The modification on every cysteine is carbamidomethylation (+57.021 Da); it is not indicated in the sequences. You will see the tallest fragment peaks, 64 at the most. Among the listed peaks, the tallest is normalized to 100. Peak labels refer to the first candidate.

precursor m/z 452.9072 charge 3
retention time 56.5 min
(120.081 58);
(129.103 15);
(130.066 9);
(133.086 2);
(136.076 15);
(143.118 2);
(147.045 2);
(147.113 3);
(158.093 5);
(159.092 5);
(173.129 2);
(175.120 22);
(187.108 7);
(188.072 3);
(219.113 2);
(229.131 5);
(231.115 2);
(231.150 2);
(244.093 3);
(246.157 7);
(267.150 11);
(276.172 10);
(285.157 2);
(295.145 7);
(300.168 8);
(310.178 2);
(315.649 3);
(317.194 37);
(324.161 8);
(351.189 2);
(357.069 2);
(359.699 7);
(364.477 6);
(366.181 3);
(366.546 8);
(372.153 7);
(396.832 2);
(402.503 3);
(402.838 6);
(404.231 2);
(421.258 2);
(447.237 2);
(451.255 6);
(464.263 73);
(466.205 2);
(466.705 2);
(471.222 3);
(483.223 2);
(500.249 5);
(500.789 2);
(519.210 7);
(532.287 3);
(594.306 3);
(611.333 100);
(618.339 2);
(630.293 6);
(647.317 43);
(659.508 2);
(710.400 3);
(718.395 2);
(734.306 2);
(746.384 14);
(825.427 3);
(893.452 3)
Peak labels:
mz,ion
120.081,Imm-F
158.093,y1-NH3
175.120,y1
219.113,internal FA
229.131,y2-NH3
244.093,internal QD
246.157,y2
267.150,internal FF-CO
276.172,b2
295.145,internal FF
300.168,y3-NH3
315.649,b6-NH3++
317.194,y3
324.161,b6++
366.181,internal FFA
372.153,internal GAQD
404.231,b4
464.263,y4
532.287,b5
594.306,y5-NH3
611.333,y5
630.293,b6-NH3
647.317,b6
710.400,y6
718.395,a7
746.384,b7
825.427,y7
893.452,b8
Matches: {"FKGAQDVFFAAR": "98%"}
Calculated mass: 1355.6986 Da
Error: +0.8 ppm
Share of listed intensity explained: 75%
Bond coverage: 9 of 11
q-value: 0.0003
Observed mass: 1355.700 Da
Residues the ladder does not order: F1-K2, G3-A4

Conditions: Enzymatic digestion was performed using trypsin. Measured on Q Exactive (HCD).